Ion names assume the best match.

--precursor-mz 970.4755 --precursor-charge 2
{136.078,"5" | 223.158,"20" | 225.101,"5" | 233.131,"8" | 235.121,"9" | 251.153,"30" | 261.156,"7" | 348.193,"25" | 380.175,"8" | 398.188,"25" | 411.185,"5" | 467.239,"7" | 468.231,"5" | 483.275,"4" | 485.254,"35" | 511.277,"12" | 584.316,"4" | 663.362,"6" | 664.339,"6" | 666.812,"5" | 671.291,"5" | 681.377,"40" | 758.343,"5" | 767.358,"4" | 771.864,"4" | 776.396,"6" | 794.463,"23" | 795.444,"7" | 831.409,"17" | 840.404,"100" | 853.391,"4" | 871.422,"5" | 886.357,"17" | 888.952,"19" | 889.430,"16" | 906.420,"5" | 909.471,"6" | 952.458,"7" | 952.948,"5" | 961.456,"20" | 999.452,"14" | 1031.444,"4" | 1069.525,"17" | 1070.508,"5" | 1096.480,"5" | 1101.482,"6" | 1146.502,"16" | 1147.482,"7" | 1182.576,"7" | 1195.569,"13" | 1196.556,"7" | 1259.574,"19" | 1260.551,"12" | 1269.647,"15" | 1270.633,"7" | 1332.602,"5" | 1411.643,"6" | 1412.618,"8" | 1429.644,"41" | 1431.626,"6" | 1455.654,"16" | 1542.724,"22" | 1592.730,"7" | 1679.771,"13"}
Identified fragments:
m/z 261.156: y2 +NK
m/z 348.193: y3 +S
m/z 485.254: y4 +H
m/z 584.316: y5 +V
m/z 681.377: y6 +P
m/z 794.463: y7 +L
m/z 909.471: y8 +D
m/z 1069.525: y9 +C[Carbamidomethyl]
m/z 1182.576: y10 +I
m/z 1269.647: y11 +S
m/z 1429.644: y12 +C[Carbamidomethyl]
m/z 1542.724: y13 +L
m/z 771.864: y13 2+
m/z 398.188: b3 +YPH
m/z 671.291: b5 +LC[Carbamidomethyl]
m/z 758.343: b6 +S
m/z 871.422: b7 +I
m/z 1031.444: b8 +C[Carbamidomethyl]
m/z 1259.574: b10 +DL
m/z 1455.654: b12 +PV
m/z 1592.730: b13 +H
m/z 1679.771: b14 +S
m/z 840.404: b14 2+
m/z 467.239: y4-H2O
m/z 663.362: y6-H2O
m/z 664.339: y6-NH3
m/z 1411.643: y12-H2O
m/z 1412.618: y12-NH3
m/z 831.409: y14-H2O 2+
m/z 380.175: b3-H2O
m/z 853.391: b7-H2O
m/z 233.131: a2
m/z 961.456: precursor-H2O 2+
m/z 223.158: HL-CO internal
m/z 225.101: HS internal
m/z 235.121: PH internal
m/z 251.153: HL internal
m/z 411.185: HLC[Carbamidomethyl] internal
m/z 136.078: imm. Y
Peptide call: YPHLC[Carbamidomethyl]SIC[Carbamidomethyl]DLPVHSNK
Confidence: 0.99
Could also be: none
Chemical formula: C84H130N24O25S2 | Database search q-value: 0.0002 | Neutral mass: 1938.936 Da

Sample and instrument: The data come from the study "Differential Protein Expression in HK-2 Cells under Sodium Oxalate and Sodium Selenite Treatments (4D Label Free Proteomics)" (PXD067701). The sample originates from Homo sapiens. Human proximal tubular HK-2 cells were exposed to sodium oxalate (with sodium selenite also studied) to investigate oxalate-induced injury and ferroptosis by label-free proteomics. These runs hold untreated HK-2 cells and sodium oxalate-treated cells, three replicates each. Sample conditions: strain: HK-2; material: cells; treatment: sodium oxalate. Proteins were proteolysed with trypsin. Spectra were acquired by HCD fragmentation; the instrument was Q Exactive.